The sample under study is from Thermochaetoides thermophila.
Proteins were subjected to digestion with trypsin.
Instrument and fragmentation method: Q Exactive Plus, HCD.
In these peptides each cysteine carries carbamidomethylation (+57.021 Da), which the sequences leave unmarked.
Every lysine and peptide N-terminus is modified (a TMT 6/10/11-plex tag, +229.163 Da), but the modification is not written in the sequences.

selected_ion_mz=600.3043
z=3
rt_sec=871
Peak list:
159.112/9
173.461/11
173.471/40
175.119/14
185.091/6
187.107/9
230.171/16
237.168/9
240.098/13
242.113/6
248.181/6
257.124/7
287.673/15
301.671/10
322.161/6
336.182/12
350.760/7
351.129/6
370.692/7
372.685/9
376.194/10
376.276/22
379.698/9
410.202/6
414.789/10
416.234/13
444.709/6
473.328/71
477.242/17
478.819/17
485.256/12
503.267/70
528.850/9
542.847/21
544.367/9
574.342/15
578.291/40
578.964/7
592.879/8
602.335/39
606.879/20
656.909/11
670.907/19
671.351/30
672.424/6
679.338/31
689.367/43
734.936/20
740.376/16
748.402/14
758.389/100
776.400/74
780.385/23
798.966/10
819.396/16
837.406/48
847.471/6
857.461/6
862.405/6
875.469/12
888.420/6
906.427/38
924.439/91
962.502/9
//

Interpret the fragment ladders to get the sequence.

The precursor, m/z 600.3043 with charge state 3+, has neutral mass 1797.891 Da.

y ladder from the C-terminus, baseline water + proton = 19.018:
y1 175.119: +156.101 = R
y3 376.194: +201.075 = a gap (could be N + S, in either order)
y4 477.242: +101.048 = T
y5 578.291: +101.049 = T
y6 679.338: +101.047 = T
y7 780.385: +101.047 = T
y8 837.406: +57.021 = G
y9 924.439: +87.033 = S
From the end of the y ladder to the whole peptide (MH+): 874.46 = an unread stretch

Take a proton (1.007) as the start and read the b series from the N-terminus:
b? 416.234: +415.227 = a gap (could be W, or A + D, or E + G, after taking off the terminal +229.16, in either order)
b? 503.267: +87.033 = S
b? 602.335: +99.068 = V
b? 689.367: +87.032 = S
b? 776.400: +87.033 = S
b? 875.469: +99.069 = V
b? 962.502: +87.033 = S

What the steps support is <gap 415.227>SVSSVSGTTTT<gap 201.075>R; they leave the rest open.

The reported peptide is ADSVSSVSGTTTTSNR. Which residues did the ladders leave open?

(tmt)-AD weighs 415.227, for the gap of 415.227.
SN weighs 201.075, for the gap of 201.075.
Calculated mass 1797.891 Da; observed 1797.891 Da.

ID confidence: almost certain, 99%
Identified fragments:
758.389 b6-H2O
924.439 y9
776.400 b6
503.267 b3
837.406 y8
689.367 b5
578.291 y5
602.335 b4
906.427 y9-H2O
679.338 y6
671.351 b5-H2O
780.385 y7
477.242 y4
819.396 y8-H2O
230.171 whole tag
574.342 a4
175.119 y1
748.402 a6
416.234 b2
875.469 b7
485.256 b3-H2O
376.194 y3
159.112 internal SV-CO
187.107 internal SV
962.502 b8
857.461 b7-H2O
847.471 a7
410.202 y8-H2O++